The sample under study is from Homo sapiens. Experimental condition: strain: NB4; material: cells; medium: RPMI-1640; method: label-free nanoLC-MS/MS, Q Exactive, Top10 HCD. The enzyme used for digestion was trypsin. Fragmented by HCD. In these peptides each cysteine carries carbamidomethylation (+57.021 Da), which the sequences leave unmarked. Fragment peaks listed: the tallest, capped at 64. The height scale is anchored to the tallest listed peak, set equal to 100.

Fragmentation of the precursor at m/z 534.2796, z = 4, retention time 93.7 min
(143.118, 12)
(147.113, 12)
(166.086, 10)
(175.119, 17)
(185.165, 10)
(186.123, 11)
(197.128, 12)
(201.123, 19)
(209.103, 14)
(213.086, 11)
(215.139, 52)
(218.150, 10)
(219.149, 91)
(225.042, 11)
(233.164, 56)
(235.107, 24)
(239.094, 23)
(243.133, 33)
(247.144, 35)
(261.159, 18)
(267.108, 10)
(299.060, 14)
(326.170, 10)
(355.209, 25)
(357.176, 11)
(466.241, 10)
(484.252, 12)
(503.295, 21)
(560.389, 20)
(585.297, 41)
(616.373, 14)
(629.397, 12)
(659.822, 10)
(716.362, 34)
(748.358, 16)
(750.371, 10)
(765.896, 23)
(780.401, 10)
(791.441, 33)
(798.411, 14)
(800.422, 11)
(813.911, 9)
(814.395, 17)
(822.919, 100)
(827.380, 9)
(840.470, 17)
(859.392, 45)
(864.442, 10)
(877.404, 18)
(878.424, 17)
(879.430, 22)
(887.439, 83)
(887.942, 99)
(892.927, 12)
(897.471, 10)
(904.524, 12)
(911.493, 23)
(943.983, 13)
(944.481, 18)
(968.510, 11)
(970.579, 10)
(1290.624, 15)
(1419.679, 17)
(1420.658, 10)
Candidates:
1. VFLENVIWYAVTNTEHAK (highly likely)
PTMs: none
Formula: C100H148N24O28
Theoretical neutral mass: 2133.0895 Da
Bond coverage: 7 of 17
Neutral mass: 2133.089 Da
Residues the ladder does not order: V1-F2, E4-N13
Identified fragments:
(143.118, 12) ?
(147.113, 12) y1
(166.086, 10) ?
(175.119, 17) ?
(185.165, 10) ?
(186.123, 11) ?
(197.128, 12) ?
(201.123, 19) y2-NH3
(209.103, 14) ?
(213.086, 11) ?
(215.139, 52) ?
(218.150, 10) y2
(219.149, 91) a2
(225.042, 11) ?
(233.164, 56) ?
(235.107, 24) ?
(239.094, 23) ?
(243.133, 33) ?
(247.144, 35) b2
(261.159, 18) ?
(267.108, 10) ?
(299.060, 14) ?
(326.170, 10) ?
(355.209, 25) y3
(357.176, 11) int LEN
(466.241, 10) y4-H2O
(484.252, 12) y4
(503.295, 21) ?
(560.389, 20) ?
(585.297, 41) y5
(616.373, 14) ?
(629.397, 12) ?
(659.822, 10) ?
(716.362, 34) ?
(748.358, 16) ?
(750.371, 10) ?
(765.896, 23) ?
(780.401, 10) ?
(791.441, 33) ?
(798.411, 14) ?
(800.422, 11) ?
(813.911, 9) ?
(814.395, 17) ?
(822.919, 100) ?
(827.380, 9) ?
(840.470, 17) ?
(859.392, 45) ?
(864.442, 10) ?
(877.404, 18) ?
(878.424, 17) ?
(879.430, 22) y15-NH3++
(887.439, 83) ?
(887.942, 99) y15++
(892.927, 12) ?
(897.471, 10) ?
(904.524, 12) ?
(911.493, 23) ?
(943.983, 13) ?
(944.481, 18) y16++
(968.510, 11) ?
(970.579, 10) ?
(1290.624, 15) ?
(1419.679, 17) ?
(1420.658, 10) ?